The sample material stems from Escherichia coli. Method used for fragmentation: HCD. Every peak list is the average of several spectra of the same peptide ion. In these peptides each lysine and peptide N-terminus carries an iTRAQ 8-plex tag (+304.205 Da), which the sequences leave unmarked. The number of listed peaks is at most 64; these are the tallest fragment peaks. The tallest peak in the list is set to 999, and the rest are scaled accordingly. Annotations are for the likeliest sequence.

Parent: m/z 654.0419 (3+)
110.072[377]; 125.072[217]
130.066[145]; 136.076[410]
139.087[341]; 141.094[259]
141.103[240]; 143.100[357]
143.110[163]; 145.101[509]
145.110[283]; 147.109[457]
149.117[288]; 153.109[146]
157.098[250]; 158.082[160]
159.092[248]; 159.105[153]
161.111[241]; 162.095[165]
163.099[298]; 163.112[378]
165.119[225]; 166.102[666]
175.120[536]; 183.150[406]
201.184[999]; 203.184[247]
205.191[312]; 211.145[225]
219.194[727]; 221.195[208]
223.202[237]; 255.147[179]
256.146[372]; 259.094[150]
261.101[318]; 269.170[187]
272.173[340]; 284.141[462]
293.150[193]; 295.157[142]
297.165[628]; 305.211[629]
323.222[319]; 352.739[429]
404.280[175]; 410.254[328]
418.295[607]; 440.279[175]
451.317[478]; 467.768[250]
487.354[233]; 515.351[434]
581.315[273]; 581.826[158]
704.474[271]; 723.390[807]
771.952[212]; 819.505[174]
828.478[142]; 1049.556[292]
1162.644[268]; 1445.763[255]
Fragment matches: y1 = 175.120, y2 = 272.173, y3 = 704.474, y3^2+ = 352.739, y4 = 819.505, y4^2+ = 410.254, y5^2+ = 467.768, y6 = 1049.556, y7 = 1162.644, y7^2+ = 581.826, y9 = 1445.763, y9^2+ = 723.390, b2 = 515.351, y2-NH3 = 255.147, a2 = 487.354, immonium W = 159.092, whole tag = 305.211
Suggested sequence: PLPWIDDDKPR
Confidence in the match: 0.99
Alternatives: nothing close
PTMs: only the fixed ones
Monoisotopic mass: 1959.1039 Da
Explained intensity: 28%
Cleavages seen: 8 of 10
Source protein: UPF0283 membrane protein YcjF (ycjF, P0A8R7)
Protein positions: 318-328
Organism: Escherichia coli
Stretches of unproven order: P1-L2, P3-W4